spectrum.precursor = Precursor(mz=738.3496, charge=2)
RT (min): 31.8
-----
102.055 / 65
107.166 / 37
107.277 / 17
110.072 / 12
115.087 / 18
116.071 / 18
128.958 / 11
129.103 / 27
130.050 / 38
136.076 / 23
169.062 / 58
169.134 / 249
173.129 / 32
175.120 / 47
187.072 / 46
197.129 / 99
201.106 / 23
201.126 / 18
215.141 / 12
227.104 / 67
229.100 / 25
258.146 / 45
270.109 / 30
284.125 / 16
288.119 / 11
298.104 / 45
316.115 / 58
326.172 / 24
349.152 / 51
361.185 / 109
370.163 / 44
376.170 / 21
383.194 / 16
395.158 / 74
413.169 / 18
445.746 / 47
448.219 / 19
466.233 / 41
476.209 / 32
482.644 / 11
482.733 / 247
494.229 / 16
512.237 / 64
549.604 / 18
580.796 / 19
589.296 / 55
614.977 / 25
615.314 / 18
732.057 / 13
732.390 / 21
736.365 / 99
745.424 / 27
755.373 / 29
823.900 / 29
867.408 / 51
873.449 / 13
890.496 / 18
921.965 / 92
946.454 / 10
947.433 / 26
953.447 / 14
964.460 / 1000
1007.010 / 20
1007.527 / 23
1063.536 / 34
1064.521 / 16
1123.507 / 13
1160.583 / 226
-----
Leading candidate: EGEPVPMFIDGER, 99%
Modified residues: none; Monoisotopic mass: 1474.6762 Da; Error: +5.7 ppm; Explained intensity: 76%; Backbone bonds with an ion: 10 of 12; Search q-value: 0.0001; Protein: Tetratricopeptide repeat-containing protein (SAMN02745219_01512, A0A1M6FQ53); Order taken from the database: E1-G2, G11-E12
What each peak is: a1 at 102.06, b2-H2O at 169.06, internal-PV-CO at 169.13, y1 at 175.12, b2 at 187.07, internal-PV at 197.13, internal-PM-CO at 201.11, internal-EP at 227.10, internal-PM at 229.10, internal-GEP at 284.13, a3 at 288.12, b3-H2O at 298.10, b3 at 316.12, internal-EPV at 326.17, y3 at 361.19, internal-PMF at 376.17, internal-GEPV at 383.19, b4-H2O at 395.16, b4 at 413.17, y4 at 476.21, y8^2+ at 482.73, b5-H2O at 494.23, b5 at 512.24, y10^2+ at 580.80, y5 at 589.30, y6 at 736.37, y7 at 867.41, y8-H2O at 946.45, y8-NH3 at 947.43, y8 at 964.46, y9 at 1063.54, y10 at 1160.58

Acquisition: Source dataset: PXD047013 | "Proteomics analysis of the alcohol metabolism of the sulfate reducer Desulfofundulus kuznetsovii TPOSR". The biological source of the sample is Desulfofundulus sp. TPOSR. Experimental condition: strain: TPOSR (DSM 110707); genome: GCF_011393055.1; material: cells; treatment: lactate (20 mM) as electron donor; time: mid-exponential phase. Digestion protease: trypsin. Instrument: Orbitrap Exploris 480; fragmentation: HCD.